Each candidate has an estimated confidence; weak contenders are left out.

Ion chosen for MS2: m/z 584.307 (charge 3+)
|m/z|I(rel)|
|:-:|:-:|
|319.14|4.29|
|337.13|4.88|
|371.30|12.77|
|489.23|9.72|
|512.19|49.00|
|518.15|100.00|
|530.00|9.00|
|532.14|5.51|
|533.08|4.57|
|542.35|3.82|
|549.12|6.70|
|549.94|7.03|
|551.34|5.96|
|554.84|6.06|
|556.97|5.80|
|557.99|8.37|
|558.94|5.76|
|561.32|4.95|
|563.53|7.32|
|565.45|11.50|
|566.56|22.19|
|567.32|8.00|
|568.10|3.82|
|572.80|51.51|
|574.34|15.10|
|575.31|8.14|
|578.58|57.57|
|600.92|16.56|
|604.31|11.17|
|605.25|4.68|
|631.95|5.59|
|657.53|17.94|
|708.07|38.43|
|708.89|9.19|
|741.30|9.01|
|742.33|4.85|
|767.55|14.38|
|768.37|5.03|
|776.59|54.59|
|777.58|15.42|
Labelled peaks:
319.14: b3-18
337.13: b3
371.30: y7^2 or y11-18^3
489.23: y5
518.15: y15^3
530.00: y10^2
551.34: b5
565.45: y11^2 or b11-18^2
574.34: b11^2
578.58: precursor-18^3
600.92: y12^2
604.31: y6
631.95: b12^2
657.53: y13^2
708.07: y14^2
741.30: y7
742.33: y7+i
767.55: y15-18^2
776.59: y15^2
Peptide call: AQHTLAAGFLHDGGSIR (confident, 99%)
Mods: none; Theoretical neutral mass: 1749.8911 Da; Matched intensity: 62%; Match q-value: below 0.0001; Stretches of unproven order: A1-Q2, G8-L10, G13-R17

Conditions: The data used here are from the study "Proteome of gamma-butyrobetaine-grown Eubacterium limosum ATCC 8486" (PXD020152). Sample species: Eubacterium limosum. Sample conditions: strain: ATCC 8486; genome: CP019962.1; material: cells; treatment: gamma-butyrobetaine as growth substrate; dose: 50 mM; medium: defined anaerobic low salt medium. Enzymatic digestion was performed using trypsin. Recorded on Orbitrap Fusion. MS2 resolution: low (0.5 m/z tolerance).